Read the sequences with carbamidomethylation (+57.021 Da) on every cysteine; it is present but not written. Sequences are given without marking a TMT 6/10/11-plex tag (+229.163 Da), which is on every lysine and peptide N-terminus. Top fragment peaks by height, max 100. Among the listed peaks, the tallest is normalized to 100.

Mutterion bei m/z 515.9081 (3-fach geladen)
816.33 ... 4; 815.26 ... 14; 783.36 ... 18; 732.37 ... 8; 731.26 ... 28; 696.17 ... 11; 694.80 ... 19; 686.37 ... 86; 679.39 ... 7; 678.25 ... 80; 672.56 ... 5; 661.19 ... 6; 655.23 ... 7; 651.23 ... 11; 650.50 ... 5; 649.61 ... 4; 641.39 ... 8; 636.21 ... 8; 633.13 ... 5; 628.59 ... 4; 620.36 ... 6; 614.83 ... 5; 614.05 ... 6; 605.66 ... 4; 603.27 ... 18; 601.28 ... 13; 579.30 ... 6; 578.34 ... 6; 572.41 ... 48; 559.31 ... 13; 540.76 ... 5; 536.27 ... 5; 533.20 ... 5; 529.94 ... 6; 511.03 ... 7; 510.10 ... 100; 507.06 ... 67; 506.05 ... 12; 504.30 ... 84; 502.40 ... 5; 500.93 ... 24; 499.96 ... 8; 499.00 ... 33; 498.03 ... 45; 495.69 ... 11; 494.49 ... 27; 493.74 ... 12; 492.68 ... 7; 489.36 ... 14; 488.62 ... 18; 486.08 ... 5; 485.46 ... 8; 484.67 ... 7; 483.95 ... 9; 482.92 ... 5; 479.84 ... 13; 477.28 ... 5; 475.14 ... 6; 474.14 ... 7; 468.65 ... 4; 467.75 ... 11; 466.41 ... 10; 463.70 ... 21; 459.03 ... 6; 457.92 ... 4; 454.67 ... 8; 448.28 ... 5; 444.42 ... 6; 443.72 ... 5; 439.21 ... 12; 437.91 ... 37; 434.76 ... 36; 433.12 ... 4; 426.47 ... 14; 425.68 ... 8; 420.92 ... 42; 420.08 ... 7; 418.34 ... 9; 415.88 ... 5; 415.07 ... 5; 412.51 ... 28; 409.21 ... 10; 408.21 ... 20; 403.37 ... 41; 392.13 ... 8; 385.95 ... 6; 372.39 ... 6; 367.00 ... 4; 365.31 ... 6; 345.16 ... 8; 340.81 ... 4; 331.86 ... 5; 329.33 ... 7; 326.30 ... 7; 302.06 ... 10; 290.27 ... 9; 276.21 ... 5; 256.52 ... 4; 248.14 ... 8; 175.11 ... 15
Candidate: VCNQHCDIDR
ID confidence: 0.99
Competing matches: none close
Modifications: only the fixed ones
Theoretical neutral mass: 1544.7027 Da
Species: Homo sapiens
Specificity: one end was not made by the enzyme
Assignments: 175.11 y1 | 290.27 y2 | 403.37 y3 | 678.25 y5 | 815.26 y6 | 408.21 y6++ | 329.33 b1 | 489.36 b2 | 603.27 b3 | 731.26 b4 | 434.76 b5++ | 572.41 b7++ | 686.37 b9++ | 510.10 precursor-H2O+++ | 679.39 y5 13C | 732.37 b4 13C | 816.33 y6 13C

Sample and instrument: The sample comes from Homo sapiens. Experimental condition: material: bronchoalveolar lavage fluid supernatant; mixed groups: active TB pretreatment and end of treatment in one TMT set; extract: albumin and IgG depleted, C18 StageTip fractionated peptides; fraction: fraction 1. Cleaved with trypsin. The instrument in this experiment was Orbitrap Fusion Lumos; ions were fragmented by CID. Fragment tolerance: 0.5 m/z.